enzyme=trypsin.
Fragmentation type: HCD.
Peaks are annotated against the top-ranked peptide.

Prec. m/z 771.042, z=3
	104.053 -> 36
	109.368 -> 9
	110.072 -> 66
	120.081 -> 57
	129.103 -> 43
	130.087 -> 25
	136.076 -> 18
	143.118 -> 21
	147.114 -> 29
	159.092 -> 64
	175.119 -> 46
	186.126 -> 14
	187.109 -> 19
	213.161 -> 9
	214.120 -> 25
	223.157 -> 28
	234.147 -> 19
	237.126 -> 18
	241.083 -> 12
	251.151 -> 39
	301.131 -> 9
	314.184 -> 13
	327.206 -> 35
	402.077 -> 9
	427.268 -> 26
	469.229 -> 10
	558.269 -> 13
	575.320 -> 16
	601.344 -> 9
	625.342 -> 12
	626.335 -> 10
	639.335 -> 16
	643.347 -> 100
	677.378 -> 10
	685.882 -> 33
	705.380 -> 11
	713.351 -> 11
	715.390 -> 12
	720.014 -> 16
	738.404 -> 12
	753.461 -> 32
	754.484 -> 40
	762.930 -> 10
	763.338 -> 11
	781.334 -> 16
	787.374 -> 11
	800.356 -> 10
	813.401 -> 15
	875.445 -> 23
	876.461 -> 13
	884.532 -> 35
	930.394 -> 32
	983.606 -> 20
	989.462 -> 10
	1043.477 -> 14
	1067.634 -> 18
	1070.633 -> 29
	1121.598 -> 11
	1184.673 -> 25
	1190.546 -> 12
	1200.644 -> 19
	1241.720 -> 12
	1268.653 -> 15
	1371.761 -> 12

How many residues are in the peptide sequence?
Residues: 19.

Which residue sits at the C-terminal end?
That is lysine (K).

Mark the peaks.
147.114: y1
234.147: y2
575.320: y5
875.445: y7
1121.598: y9
1268.653: y10
251.151: b2
930.394: b8
1043.477: b9
1190.546: b10
787.374: b13++
129.103: y1-H2O
130.087: y1-NH3
781.334: b7-H2O
223.157: a2
104.053: imm. M
110.072: imm. H
120.081: imm. F
136.076: imm. Y

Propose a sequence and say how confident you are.
- HLMENSSMIFFVHYNNLSK - confident, 99%

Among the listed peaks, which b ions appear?
b2, b8, b9, b10 and b13.

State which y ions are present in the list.
y1, y2, y5, y7, y9 and y10.

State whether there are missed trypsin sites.
Count: 0.